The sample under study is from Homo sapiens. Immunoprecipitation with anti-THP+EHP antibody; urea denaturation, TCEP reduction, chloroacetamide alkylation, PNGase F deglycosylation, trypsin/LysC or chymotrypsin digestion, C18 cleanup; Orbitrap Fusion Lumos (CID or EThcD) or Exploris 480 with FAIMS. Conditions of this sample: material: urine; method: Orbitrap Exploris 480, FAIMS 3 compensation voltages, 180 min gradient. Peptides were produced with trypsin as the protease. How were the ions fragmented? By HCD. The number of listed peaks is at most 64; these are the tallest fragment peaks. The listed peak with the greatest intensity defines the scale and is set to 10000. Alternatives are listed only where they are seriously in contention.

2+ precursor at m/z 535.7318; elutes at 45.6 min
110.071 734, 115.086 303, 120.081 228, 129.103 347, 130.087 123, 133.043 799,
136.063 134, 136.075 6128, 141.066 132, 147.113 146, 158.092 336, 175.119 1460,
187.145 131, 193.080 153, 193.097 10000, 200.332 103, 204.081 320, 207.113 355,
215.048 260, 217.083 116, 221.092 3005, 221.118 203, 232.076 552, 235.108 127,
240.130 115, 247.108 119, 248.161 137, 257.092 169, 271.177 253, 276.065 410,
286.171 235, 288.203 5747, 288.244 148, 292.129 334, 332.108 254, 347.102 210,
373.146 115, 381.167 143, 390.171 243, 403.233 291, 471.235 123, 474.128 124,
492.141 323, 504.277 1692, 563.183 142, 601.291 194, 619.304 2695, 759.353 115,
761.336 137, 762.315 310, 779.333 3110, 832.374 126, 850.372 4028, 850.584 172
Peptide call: GYAC(cam)DTDLR - 99%
Elemental formula: C43H67N13O17S
Precursor error: -0.8 ppm
Share of listed intensity explained: 90%
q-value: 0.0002
Source protein: Uromodulin (UMOD, P07911)
Protein positions: 192-200
Taxon: Homo sapiens
Precursor neutral mass: 1069.449 Da
Order taken from the database: G1-Y2
Annotation:
110.071 734 "?", 115.086 303 "?", 120.081 228 "?", 129.103 347 "?", 130.087 123 "?", 133.043 799 "C(cam) immonium",
136.063 134 "?", 136.075 6128 "Y immonium", 141.066 132 "?", 147.113 146 "?", 158.092 336 "y1-NH3", 175.119 1460 "y1",
187.145 131 "?", 193.080 153 "?", 193.097 10000 "a2", 200.332 103 "?", 204.081 320 "int AC(cam)-CO", 207.113 355 "int YA-CO",
215.048 260 "?", 217.083 116 "int DT", 221.092 3005 "b2", 221.118 203 "?", 232.076 552 "int AC(cam)", 235.108 127 "int YA",
240.130 115 "?", 247.108 119 "?", 248.161 137 "?", 257.092 169 "?", 271.177 253 "y2-NH3", 276.065 410 "int C(cam)D",
286.171 235 "?", 288.203 5747 "y2", 288.244 148 "?", 292.129 334 "b3", 332.108 254 "int DTD", 347.102 210 "int AC(cam)D",
373.146 115 "?", 381.167 143 "y6-H2O(2+)", 390.171 243 "y6(2+)", 403.233 291 "y3", 471.235 123 "?", 474.128 124 "?",
492.141 323 "int C(cam)DTD", 504.277 1692 "y4", 563.183 142 "?", 601.291 194 "y5-H2O", 619.304 2695 "y5", 759.353 115 "?",
761.336 137 "?", 762.315 310 "y6-NH3", 779.333 3110 "y6", 832.374 126 "?", 850.372 4028 "y7", 850.584 172 "?"